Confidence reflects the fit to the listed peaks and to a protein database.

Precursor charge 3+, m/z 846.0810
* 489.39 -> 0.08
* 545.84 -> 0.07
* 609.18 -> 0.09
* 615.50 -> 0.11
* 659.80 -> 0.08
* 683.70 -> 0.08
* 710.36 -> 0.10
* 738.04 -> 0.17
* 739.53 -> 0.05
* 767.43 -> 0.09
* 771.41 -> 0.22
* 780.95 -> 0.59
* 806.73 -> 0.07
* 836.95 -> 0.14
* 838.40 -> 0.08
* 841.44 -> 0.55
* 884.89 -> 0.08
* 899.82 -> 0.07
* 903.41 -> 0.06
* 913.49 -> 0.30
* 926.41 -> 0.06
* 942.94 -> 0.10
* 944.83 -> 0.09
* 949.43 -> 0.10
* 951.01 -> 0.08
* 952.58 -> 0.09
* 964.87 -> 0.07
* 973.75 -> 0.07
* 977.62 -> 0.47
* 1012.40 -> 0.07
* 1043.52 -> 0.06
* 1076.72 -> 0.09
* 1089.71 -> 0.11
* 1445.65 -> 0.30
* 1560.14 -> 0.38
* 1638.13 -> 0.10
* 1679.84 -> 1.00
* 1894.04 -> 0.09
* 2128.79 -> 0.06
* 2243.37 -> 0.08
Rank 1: GC[+57.0215]FEEPKPIIFQLPIGTEADFK (good, 90%)
Share of listed intensity explained: 34% | Cleavages seen: 8 of 21 | From protein: Elongation factor G (fusA2, A0A975GQC8) | Species: Desulfonema magnum | Precursor neutral mass: 2535.221 Da | Order not fixed by the main ion series: G1-I10, P14-I15, E18-D20, F21-K22
Peak assignments: 489.39 y9^2; 545.84 y10^2; 609.18 y5; 659.80 b11^2; 683.70 y12^2; 710.36 y6; 767.43 y7; 771.41 b13-18^2; 913.49 b16^2; 949.43 y17-17^2; 964.87 b17^2; 977.62 y9; 1560.14 b13; 2243.37 b20

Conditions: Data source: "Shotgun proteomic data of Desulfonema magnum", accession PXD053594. The sample material stems from Desulfonema magnum str. Montpellier. Conditions of this sample: material: cells; medium: 3-phenylpropanoate; extract: whole-cell lysate, in-solution tryptic digest (shotgun). The protein sample was treated with trypsin for digestion. Instrument = Bruker Daltonics amaZon series. Fragment m/z values are accurate only to about 0.5.